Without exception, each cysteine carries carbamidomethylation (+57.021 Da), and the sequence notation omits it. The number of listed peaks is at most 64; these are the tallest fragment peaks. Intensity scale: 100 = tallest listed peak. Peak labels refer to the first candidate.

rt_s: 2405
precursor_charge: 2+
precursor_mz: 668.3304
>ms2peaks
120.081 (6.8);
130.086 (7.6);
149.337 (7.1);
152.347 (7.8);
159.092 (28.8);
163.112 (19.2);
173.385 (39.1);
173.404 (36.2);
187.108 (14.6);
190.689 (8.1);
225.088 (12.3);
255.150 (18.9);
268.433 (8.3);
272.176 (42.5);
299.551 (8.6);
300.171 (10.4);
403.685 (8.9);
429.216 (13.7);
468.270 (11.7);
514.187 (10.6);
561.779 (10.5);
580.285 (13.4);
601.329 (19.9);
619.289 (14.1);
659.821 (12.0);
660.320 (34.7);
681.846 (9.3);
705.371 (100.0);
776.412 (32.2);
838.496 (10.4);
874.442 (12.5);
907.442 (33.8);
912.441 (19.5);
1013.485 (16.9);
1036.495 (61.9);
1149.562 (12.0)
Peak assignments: 705.371 [y(7)], 776.412 [y(8) +A], 907.442 [y(9) +M], 1036.495 [y(10) +E], 1149.562 [y(11) +L], 300.171 [b(2) +WL], 429.216 [b(3) +E], 272.176 [a(2)], 659.821 [prec-NH3^2], 120.081 [imm. F], 159.092 [imm. W]
Best candidate: WLEMAPAGFSAR (fairly confident, 90%)
Formula: C61H90N16O16S; Error: +1.6 ppm; Intensity explained: 48%; Backbone bonds with an ion: 5 of 11; Protein match: Small ribosomal subunit protein uS4 (rpsD, A0A0D8FYR5); Location: 172-183; Species: Ferrimicrobium acidiphilum; Neutral mass: 1334.646 Da; Stretches of unproven order: P6-R12

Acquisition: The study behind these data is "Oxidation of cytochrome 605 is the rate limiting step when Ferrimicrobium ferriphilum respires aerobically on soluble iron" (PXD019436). The biological source of the sample is Ferrimicrobium acidiphilum DSM 19497. Conditions of this sample: run type: fraction series; strain: DSM 19497; material: cells; fraction: basic reverse phase fraction 02. Digestion was done with trypsin. Measured on Orbitrap Fusion (HCD).